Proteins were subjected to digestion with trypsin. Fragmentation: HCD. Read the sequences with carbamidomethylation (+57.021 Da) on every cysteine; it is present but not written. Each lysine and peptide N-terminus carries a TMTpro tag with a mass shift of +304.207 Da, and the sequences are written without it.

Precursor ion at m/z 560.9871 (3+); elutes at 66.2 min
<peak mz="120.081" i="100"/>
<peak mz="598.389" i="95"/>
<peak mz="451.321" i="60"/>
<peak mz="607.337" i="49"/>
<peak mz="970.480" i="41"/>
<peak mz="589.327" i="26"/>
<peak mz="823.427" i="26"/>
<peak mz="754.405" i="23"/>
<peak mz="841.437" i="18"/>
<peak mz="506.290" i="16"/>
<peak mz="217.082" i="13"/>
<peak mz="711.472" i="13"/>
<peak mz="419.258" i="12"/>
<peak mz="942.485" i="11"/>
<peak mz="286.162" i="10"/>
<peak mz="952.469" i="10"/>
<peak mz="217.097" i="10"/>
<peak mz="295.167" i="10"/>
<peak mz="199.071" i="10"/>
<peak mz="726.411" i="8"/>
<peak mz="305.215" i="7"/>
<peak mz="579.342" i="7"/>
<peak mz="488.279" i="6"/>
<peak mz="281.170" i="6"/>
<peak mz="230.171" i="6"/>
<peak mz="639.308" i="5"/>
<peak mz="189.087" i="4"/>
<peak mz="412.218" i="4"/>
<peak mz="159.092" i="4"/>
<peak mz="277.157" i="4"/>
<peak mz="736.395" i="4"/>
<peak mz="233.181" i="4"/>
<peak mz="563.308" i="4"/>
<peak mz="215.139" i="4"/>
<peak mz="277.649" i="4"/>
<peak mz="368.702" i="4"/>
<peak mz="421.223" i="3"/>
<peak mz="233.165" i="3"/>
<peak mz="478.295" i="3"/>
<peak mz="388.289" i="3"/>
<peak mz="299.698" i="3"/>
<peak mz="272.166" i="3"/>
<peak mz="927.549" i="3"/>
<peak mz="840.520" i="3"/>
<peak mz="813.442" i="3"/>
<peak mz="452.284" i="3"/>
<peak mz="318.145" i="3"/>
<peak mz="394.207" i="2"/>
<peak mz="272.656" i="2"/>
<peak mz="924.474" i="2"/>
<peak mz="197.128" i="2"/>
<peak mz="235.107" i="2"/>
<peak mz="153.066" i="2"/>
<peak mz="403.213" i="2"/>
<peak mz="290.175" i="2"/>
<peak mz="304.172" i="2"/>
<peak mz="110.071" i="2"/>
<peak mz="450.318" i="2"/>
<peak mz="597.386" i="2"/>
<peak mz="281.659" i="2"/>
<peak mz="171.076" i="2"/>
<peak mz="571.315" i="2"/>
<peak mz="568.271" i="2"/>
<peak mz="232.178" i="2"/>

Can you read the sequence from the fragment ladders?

The 3+ precursor ion, m/z 560.9871, has neutral mass 1679.939 Da.

y ions: C-terminus first, starting mass water plus a proton (19.018):
y1 451.321: +432.303 = K(+304.21)
y2 598.389: +147.068 = F
y3 711.472: +113.083 = L/I
y4 840.520: +129.048 = E
y5 927.549: +87.029 = S
Remainder from the last y ion to MH+: 753.40 = a stretch that the mass alone does not identify

b ladder, starting at 1.007 for a proton, read from the N-terminus:
b1 419.258: +418.251 = N with the terminal +304.21
b2 506.290: +87.032 = S
b3 607.337: +101.047 = T
b4 754.405: +147.068 = F
b5 841.437: +87.032 = S
b6 970.480: +129.043 = E
Subtract the last b ion from the whole peptide (MH+, less water): 692.46 = a stretch that the mass alone does not identify

matched_peptide = NSTFSEIFK; calculated_mass = 1679.938 Da. Caveat: nothing in these steps tells L from I.

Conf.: firm, 99%
Assigned peaks:
imm(F) 120.081
internal-ST-H2O 171.076
internal-ST 189.087
internal-SE-H2O 199.071
internal-SE 217.082
internal-FS-H2O 217.097
internal-FS 235.107
y2²⁺ 299.698
tag ion 305.215
b1 419.258
y1 451.321
a2 478.295
b2-H2O 488.279
b2 506.290
a3 579.342
b3-H2O 589.327
y2 598.389
b3 607.337
y3 711.472
a4 726.411
b4-H2O 736.395
b4 754.405
a5 813.442
b5-H2O 823.427
y4 840.520
b5 841.437
y5 927.549
a6 942.485
b6-H2O 952.469
b6 970.480